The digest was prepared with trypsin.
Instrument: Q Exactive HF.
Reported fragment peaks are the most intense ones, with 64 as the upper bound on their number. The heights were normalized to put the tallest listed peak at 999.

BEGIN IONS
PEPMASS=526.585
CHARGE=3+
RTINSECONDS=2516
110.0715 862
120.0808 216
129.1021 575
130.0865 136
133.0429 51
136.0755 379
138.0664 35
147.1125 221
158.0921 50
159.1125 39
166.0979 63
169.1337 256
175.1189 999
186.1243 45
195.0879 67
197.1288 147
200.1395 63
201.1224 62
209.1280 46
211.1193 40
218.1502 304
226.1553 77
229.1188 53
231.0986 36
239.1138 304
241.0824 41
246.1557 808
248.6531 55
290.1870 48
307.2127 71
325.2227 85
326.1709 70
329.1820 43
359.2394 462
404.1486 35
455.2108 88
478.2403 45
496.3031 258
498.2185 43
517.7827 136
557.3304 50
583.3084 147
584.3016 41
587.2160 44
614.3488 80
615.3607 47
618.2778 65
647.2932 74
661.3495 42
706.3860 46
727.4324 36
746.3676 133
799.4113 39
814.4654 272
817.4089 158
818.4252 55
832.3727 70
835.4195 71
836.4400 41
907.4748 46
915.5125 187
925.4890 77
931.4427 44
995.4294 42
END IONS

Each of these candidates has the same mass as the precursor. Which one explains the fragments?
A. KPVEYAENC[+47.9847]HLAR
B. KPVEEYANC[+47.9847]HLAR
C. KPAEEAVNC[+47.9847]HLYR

Option B.

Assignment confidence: probable, 90%
Peak annotations: 110.0715 [Imm-H], 136.0755 [Imm-Y], 158.0921 [y1-NH3], 169.1337 [internal-PV-CO], 175.1189 [y1], 197.1288 [internal-PV], 201.1224 [internal-VE-CO], 209.1280 [b2-NH3], 226.1553 [b2], 229.1188 [internal-VE], 246.1557 [y2], 248.6531 [y4²⁺], 307.2127 [b3-H2O], 325.2227 [b3], 326.1709 [internal-PVE], 359.2394 [y3], 455.2108 [internal-PVEE], 496.3031 [y4], 498.2185 [y8²⁺], 583.3084 [b5], 618.2778 [internal-PVEEY], 647.2932 [y5], 746.3676 [b6], 817.4089 [b7], 832.3727 [y7], 931.4427 [b8], 995.4294 [y8]